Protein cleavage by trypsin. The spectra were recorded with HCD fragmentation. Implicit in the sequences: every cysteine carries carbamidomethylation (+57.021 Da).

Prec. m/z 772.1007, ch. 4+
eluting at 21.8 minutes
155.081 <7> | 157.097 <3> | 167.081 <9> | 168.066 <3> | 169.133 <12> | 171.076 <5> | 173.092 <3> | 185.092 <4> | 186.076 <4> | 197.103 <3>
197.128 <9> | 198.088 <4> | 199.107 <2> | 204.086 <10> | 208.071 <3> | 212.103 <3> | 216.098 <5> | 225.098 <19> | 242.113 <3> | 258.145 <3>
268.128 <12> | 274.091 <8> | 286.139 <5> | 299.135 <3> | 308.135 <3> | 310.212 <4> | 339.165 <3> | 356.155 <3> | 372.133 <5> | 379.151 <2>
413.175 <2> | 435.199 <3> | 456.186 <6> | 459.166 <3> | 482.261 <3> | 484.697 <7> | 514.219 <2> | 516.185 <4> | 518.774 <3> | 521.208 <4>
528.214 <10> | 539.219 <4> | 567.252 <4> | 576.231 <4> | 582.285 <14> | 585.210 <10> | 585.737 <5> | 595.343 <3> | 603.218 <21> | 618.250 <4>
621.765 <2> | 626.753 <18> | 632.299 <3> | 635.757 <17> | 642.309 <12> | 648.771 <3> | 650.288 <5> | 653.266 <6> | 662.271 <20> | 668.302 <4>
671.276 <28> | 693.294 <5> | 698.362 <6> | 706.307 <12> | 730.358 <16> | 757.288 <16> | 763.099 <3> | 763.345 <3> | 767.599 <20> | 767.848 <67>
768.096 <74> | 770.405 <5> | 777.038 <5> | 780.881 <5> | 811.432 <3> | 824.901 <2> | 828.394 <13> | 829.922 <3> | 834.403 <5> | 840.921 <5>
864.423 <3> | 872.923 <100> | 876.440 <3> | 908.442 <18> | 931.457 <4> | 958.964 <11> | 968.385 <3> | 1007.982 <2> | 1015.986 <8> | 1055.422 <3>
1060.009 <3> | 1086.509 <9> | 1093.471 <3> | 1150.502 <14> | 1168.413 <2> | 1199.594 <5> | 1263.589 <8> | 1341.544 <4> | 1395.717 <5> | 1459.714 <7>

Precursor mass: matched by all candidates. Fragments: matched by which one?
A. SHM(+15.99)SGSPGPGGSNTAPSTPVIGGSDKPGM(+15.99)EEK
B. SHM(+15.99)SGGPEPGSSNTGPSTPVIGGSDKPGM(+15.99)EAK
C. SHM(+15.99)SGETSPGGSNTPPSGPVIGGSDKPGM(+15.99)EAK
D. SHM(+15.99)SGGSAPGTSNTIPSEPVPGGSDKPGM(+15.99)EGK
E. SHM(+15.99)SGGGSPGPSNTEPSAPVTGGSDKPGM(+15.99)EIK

SHM(+15.99)SGSPGPGGSNTAPSTPVIGGSDKPGM(+15.99)EEK (A).

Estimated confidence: near certain
Fragment assignments: internal PG (155.08), internal SP-CO (157.10), internal SP-H2O (167.08), internal PV-CO (169.13), internal TA (173.09), internal SP (185.09), a2+ (197.10), internal PV (197.13), internal NT-H2O (198.09), internal TP (199.11), internal GPG (212.10), internal NT (216.10), b2+ (225.10), internal GSP (242.11), y2-H2O+ (258.15), internal PST-H2O (268.13), internal PST (286.14), internal GSPG (299.14), b3-CH4SO+ (308.14), internal PVI (310.21), internal SPGP (339.17), b3+ (372.13), b8++ (379.15), internal PGGSN (413.18), b10++ (456.19), b4+ (459.17), internal PSTPV (482.26), b11++ (484.70), b5+ (516.19), b12++ (528.21), b6-CH4SO+ (539.22), b13-H2O++ (576.23), y17+++ (582.29), b6-H2O+ (585.21), internal PSTPVI (595.34), b6+ (603.22), b14-H2O++ (626.75), y12++ (632.30), b14++ (635.76), y6-CH4SO+ (642.31), b15-H2O++ (662.27), b15++ (671.28), b8-CH4SO+ (693.29), y14-CH4SO++ (698.36), y6+ (706.31), y14++ (730.36), b8+ (757.29), precursor-H2O++++ (767.60), precursor-NH3++++ (767.85), precursor-NH3++++ isotope (768.10), y7-CH4SO+ (770.41), y24+++ (777.04), y15++ (780.88), y26+++ (828.39), y7+ (834.40), y17-CH4SO++ (840.92), y17++ (872.92), y18-CH4SO++ (876.44), y18++ (908.44), y19++ (958.96), b11+ (968.39), y20++ (1015.99), b12+ (1055.42), y11-CH4SO+ (1086.51), y10+ (1093.47), y11+ (1150.50), y12-CH4SO+ (1199.59), y12+ (1263.59), b15+ (1341.54), y14-CH4SO+ (1395.72), y14+ (1459.71)